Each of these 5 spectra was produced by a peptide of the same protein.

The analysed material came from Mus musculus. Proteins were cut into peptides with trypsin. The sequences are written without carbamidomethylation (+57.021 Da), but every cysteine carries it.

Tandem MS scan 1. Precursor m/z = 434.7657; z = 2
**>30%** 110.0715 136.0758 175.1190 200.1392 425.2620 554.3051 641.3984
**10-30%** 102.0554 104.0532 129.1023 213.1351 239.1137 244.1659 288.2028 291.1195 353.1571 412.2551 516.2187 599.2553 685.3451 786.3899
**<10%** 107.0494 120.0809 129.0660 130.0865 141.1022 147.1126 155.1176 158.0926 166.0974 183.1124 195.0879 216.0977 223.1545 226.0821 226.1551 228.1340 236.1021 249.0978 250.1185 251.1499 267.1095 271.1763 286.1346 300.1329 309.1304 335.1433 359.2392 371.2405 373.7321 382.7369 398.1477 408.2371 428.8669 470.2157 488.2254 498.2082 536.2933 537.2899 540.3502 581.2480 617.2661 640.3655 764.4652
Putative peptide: NITKPAPK - very strong
Peak identities:
mz,ion
147.11,y1
244.17,y2
412.26,y4
540.35,y5
641.40,y6
228.13,b2
129.10,y1-H2O
130.09,y1-NH3
226.16,y2-H2O
200.14,a2

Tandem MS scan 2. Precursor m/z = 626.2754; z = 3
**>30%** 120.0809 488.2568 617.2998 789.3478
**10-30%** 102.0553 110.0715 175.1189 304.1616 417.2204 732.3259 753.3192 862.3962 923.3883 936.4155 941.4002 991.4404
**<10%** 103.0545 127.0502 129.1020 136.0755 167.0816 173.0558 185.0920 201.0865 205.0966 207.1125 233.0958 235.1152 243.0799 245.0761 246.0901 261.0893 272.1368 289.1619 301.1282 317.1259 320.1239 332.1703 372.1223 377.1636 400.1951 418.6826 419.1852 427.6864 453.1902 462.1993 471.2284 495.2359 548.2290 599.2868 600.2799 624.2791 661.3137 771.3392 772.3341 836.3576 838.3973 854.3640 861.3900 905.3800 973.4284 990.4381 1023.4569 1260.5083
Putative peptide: PPHYEETSFGDEAQNR - very strong
Peak identities:
mz,ion
175.12,y1
289.16,y2
417.22,y3
488.26,y4
617.30,y5
732.33,y6
789.35,y7
936.42,y8
1023.46,y9
332.17,b3
495.24,b4
624.28,b5
753.32,b6
377.16,b6++
854.36,b7
427.69,b7++
941.40,b8
1260.51,b11
272.14,y2-NH3
400.20,y3-NH3
471.23,y4-NH3
599.29,y5-H2O
771.34,y7-H2O
836.36,b7-H2O
418.68,b7-H2O++
923.39,b8-H2O
462.20,b8-H2O++
173.06,int(GD)
201.09,int(EA)
205.10,int(FG)
245.08,int(DE)
301.13,int(HY)
320.12,int(FGD)
102.06,immonium E
110.07,immonium H
120.08,immonium F
136.08,immonium Y
419.19,b7-H2O++ iso1

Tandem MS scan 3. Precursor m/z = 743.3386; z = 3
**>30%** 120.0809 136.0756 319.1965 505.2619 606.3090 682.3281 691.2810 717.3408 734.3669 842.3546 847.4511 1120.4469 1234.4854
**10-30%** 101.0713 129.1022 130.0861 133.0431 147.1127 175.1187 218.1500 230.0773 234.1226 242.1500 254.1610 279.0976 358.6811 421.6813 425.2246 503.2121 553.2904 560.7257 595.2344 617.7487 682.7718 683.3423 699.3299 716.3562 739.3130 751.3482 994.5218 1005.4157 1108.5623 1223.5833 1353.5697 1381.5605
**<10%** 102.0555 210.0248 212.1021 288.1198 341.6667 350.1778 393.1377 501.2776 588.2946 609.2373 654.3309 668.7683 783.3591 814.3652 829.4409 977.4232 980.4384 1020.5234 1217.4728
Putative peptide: RPGNQECYDNFLQTGETAK - very strong
Peak identities:
mz,ion
147.11,y1
218.15,y2
319.20,y3
505.26,y5
606.31,y6
734.37,y7
847.45,y8
994.52,y9
1108.56,y10
1223.58,y11
254.16,b2
425.22,b4
682.33,b6
341.67,b6++
842.35,b7
421.68,b7++
1005.42,b8
503.21,b8++
1120.45,b9
560.73,b9++
1234.49,b10
617.75,b10++
1381.56,b11
691.28,b11++
129.10,y1-H2O
130.09,y1-NH3
588.29,y6-H2O
716.36,y7-H2O
717.34,y7-NH3
358.68,y7-H2O++
829.44,y8-H2O
1217.47,b10-NH3
609.24,b10-NH3++
682.77,b11-NH3++
739.31,b12-NH3++
654.33,a6
814.37,a7
977.42,a8
1353.57,a11
230.08,int(DN)
242.15,int(LQ)
279.10,int(YD)
288.12,int(TGE)
393.14,int(YDN)
101.07,immonium Q
102.06,immonium E
120.08,immonium F
133.04,immonium C(cam)
136.08,immonium Y

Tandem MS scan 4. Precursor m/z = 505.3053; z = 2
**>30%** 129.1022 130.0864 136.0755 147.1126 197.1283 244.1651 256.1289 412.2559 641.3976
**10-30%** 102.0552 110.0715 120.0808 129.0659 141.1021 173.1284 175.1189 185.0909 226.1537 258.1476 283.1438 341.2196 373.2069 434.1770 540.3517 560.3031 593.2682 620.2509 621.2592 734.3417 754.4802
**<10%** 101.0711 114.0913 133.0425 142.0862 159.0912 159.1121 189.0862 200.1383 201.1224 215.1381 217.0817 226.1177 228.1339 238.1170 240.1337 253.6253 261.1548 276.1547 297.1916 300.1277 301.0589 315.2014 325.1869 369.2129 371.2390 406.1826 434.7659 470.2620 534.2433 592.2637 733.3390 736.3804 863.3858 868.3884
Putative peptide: [+27.9949]-LNITKPAPK - strong
Peak identities:
mz,ion
147.11,y1
244.17,y2
315.20,y3
412.26,y4
540.35,y5
641.40,y6
754.48,y7
434.77,y8++
142.09,b1
256.13,b2
369.21,b3
470.26,b4
129.10,y1-H2O
130.09,y1-NH3
226.15,y2-H2O
297.19,y3-H2O
238.12,b2-H2O
114.09,a1
228.13,a2
341.22,a3

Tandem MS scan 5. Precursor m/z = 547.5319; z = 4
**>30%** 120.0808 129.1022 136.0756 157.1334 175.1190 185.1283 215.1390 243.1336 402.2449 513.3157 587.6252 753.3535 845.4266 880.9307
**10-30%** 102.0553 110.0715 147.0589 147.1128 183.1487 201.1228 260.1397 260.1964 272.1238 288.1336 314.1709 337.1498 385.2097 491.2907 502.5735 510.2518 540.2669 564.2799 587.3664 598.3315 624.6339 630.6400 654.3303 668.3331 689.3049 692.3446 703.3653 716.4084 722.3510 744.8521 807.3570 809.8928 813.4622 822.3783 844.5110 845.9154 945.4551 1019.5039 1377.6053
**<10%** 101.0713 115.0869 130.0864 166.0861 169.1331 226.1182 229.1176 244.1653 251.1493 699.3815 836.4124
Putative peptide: LALEAAIKDNECE[+14.0157]EGKGGIR - strong
Peak identities:
mz,ion
175.12,y1
402.24,y4
587.37,y6
716.41,y7
1019.50,y9
510.25,y9++
1377.61,y12
689.30,y12++
753.35,y13++
502.57,y13+++
809.89,y14++
540.27,y14+++
845.43,y15++
880.93,y16++
587.63,y16+++
945.46,y17++
630.64,y17+++
668.33,y18+++
185.13,b2
513.32,y5-NH3
699.38,y7-NH3
836.41,y15-H2O++
157.13,a2
215.14,int(LE-CO)
243.13,int(LE)
272.12,int(EAA)
314.17,int(ALE)
385.21,int(ALEA)
102.06,immonium E

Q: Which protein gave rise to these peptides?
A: Solute carrier family 12 member 1 (Slc12a1, P55014).

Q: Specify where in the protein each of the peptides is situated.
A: PPHYEETSFGDEAQNR (38-53), RPGNQECYDNFLQTGETAK (59-77), LALEAAIKDNECEEGKGGIR (835-854), LNITKPAPK (863-871), NITKPAPK (864-871).

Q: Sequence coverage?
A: Coverage = 64/1095 residues = 6%.